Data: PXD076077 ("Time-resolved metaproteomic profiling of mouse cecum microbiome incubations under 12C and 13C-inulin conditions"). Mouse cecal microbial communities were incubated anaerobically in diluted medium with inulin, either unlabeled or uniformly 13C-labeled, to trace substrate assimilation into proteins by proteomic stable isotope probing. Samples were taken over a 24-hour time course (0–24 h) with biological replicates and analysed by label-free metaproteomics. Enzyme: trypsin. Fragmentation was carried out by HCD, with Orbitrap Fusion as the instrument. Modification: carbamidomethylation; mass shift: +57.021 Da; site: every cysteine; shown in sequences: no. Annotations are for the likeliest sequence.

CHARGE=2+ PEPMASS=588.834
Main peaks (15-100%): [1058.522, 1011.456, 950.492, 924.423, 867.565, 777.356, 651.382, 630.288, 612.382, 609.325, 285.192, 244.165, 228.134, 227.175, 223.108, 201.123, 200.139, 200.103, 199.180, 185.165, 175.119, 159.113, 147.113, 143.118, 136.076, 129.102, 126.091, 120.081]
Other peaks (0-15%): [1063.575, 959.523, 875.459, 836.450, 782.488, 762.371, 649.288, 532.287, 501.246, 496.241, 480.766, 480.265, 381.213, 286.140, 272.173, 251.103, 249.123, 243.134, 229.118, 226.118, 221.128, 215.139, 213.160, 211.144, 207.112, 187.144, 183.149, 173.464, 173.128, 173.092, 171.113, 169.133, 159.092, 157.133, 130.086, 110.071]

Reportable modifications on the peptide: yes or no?
No, none to report.

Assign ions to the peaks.
  120.081 imm F
  129.102 y1-18
  130.086 y1-17
  147.113 y1
  199.180 a2
  227.175 b2
  381.213 y3
  496.241 y4
  532.287 y9(2+)
  609.325 y5
  836.450 y7
  950.492 y8
  1063.575 y9

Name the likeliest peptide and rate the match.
{"IINNILDFSK": "99%"}
Probable co-eluting peptide: YSFFEYYR, 2+, precursor 587.76. Ions: y1 175.119, b2 251.103, y3 501.246, y4 630.288, y5 777.356, y6 924.423, y7 1011.456